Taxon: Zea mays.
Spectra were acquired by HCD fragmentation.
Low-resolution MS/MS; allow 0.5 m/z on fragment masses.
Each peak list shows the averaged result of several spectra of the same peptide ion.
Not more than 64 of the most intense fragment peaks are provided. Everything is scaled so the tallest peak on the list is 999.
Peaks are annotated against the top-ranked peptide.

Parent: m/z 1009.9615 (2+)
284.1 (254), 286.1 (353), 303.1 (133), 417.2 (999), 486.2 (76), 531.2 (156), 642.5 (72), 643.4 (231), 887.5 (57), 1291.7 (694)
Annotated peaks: [(887.5, "b17++"), (417.2, "y4-NH3")]
Sequence: ADGEDIQPLVC(+57.02)DNGTGMVK (toss-up, 60%) or another sequence or form (toss-up, 40%)